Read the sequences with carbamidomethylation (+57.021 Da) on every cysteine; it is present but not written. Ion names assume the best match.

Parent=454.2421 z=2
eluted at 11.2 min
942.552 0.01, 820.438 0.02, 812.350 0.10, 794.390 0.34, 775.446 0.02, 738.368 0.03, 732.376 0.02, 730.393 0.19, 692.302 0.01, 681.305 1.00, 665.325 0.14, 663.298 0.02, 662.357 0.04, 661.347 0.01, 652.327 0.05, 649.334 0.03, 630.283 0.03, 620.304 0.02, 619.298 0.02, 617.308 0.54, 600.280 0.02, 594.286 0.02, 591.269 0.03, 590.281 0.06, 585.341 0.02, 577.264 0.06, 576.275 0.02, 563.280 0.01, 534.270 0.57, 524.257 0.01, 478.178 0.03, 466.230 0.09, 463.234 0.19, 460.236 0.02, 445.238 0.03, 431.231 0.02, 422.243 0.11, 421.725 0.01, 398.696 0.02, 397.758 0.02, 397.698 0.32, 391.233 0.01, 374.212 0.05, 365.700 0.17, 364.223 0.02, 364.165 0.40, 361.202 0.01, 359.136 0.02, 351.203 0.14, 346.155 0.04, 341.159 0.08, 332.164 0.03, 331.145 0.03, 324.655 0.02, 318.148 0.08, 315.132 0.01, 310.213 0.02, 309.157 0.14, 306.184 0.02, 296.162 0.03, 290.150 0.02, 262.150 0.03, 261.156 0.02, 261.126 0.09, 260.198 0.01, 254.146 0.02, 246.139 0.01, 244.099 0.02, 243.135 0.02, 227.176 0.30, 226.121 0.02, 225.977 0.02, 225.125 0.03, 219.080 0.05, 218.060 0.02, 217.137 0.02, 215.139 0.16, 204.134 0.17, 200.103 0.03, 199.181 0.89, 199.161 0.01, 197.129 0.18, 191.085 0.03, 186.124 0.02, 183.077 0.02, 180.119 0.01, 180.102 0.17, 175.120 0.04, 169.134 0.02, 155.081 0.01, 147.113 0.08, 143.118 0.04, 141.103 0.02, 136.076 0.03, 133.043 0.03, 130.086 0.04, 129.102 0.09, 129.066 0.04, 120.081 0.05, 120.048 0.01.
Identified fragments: 129.102 y1-H2O; 130.086 y1-NH3; 133.043 immonium C(cam); 147.113 y1; 186.124 y2-H2O; 191.085 M[Oxidation]A-CO internal; 199.181 a2; 204.134 y2; 218.060 CG internal; 219.080 M[Oxidation]A internal; 227.176 b2; 261.126 LM[Oxidation] internal; 309.157 y6-CH4SO^2; 310.213 b3-CH4SO; 318.148 M[Oxidation]AV internal; 331.145 AVC internal; 332.164 LM[Oxidation]A internal; 341.159 y6^2; 346.155 y3-H2O; 364.165 y3; 365.700 y7-CH4SO^2; 374.212 b3; 397.698 y7^2; 422.243 precursor-CH4SO^2; 431.231 LM[Oxidation]AV internal; 445.238 precursor-H2O^2; 463.234 y4; 478.178 M[Oxidation]AVC internal; 534.270 y5; 617.308 y6-CH4SO; 681.305 y6; 730.393 y7-CH4SO; 794.390 y7
Best match: ILM[Oxidation]AVCGK
Est. probability: 0.99
Formula: C38H70N10O11S2 | Intensity explained: 72% | Backbone bonds with an ion: 7 of 7 | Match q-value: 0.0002 | From protein: Membrane-associated progesterone receptor component 1 (pgrmc1, A0A2U9B874) | Taxon: Scophthalmus maximus | Neutral mass: 906.470 Da

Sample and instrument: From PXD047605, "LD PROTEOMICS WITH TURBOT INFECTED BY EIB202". The sample is from Scophthalmus maximus. Protein digestion was performed with trypsin. The mass spectrometer used was Q Exactive HF, with HCD as the fragmentation method.